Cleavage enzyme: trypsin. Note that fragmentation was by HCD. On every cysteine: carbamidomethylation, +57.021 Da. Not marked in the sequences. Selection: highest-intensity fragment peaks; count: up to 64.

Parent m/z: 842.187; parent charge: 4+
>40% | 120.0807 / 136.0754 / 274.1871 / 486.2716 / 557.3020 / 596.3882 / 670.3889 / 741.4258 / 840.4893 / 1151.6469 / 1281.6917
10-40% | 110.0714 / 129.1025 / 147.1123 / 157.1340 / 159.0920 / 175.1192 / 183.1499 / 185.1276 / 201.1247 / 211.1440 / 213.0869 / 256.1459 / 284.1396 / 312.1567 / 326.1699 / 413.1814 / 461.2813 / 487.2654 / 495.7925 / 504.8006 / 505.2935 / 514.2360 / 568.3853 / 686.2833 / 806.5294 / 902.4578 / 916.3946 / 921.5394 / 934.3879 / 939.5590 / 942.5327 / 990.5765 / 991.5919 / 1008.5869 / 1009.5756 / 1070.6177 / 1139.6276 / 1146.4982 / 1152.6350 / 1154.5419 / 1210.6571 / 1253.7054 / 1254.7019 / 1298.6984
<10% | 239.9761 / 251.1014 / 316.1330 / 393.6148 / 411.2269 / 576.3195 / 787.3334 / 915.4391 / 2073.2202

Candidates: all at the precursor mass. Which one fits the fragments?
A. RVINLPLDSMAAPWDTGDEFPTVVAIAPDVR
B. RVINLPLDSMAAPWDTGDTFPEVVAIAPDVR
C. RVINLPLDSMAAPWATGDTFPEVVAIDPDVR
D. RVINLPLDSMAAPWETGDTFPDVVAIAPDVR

D (RVINLPLDSMAAPWETGDTFPDVVAIAPDVR). In terms of matched b and y ions, the counts are 17 for A, 17 for B, 12 for C and 20 for D.

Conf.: 0.99
Annotation: 175.1192 is y(1), 274.1871 is y(2), 486.2716 is y(4), 557.3020 is y(5), 670.3889 is y(6), 741.4258 is y(7), 840.4893 is y(8), 939.5590 is y(9), 1151.6469 is y(11), 576.3195 is y(11)++, 1298.6984 is y(12), 596.3882 is b(5), 806.5294 is b(7), 921.5394 is b(8), 461.2813 is b(8)++, 1008.5869 is b(9), 504.8006 is b(9)++, 1139.6276 is b(10), 1210.6571 is b(11), 1281.6917 is b(12), 120.0807 is b(2)-NH3++, 990.5765 is b(9)-H2O, 495.7925 is b(9)-H2O++, 1253.7054 is a(12), 157.1340 is internal-AI-CO, 183.1499 is internal-LP-CO, 185.1276 is internal-AI, 211.1440 is internal-LP, 213.0869 is internal-PD, 256.1459 is internal-PW-CO, 284.1396 is internal-PW, 312.1567 is internal-PDV, 326.1699 is internal-PLD, 411.2269 is internal-PDVV, 413.1814 is internal-PWE, 686.2833 is internal-PWETGD, 159.0920 is W immonium, 1254.7019 is a(12) M+1